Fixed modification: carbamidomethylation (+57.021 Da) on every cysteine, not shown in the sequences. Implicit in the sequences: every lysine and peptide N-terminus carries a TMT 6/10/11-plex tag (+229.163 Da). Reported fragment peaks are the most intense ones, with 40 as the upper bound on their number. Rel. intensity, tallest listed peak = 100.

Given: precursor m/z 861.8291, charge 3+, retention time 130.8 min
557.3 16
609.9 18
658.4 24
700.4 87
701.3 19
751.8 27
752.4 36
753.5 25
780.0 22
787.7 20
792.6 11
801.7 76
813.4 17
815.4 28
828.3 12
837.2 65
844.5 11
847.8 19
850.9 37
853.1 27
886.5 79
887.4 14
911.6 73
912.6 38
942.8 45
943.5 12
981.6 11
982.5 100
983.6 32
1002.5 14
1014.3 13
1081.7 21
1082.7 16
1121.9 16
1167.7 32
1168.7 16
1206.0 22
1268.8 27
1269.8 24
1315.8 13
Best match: LLTPVVEADTPHVAPVINAIER (confidence 90%)
Mods: only the fixed ones | Calculated mass: 2582.4635 Da | Source protein: Serine/threonine-protein kinase EDR1 (PAPYR_1364, A0ABQ8UST4) | Protein positions: 2012-2033 | Measured neutral mass: 2582.465 Da
Identified fragments: 911.6 y8, 982.5 y9, 1081.7 y10, 609.9 y11^2, 1315.8 y12, 658.4 y12^2, 1014.3 y19^2, 557.3 b3, 981.6 b7, 1167.7 b9, 1268.8 b10, 837.2 b14^2, 792.6 b13-18^2, 801.7 b13^2 or y15^2, 912.6 y8 iso1, 983.6 y9 iso1, 1082.7 y10 iso1, 1168.7 b9 iso1, 1269.8 b10 iso1

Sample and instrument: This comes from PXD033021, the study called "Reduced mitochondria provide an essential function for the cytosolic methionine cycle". Species sampled: Paratrimastix pyriformis. Cleaved with trypsin. Instrument: Orbitrap Fusion; fragmentation: CID. Fragments were measured at unit resolution, so match them within 0.5 m/z.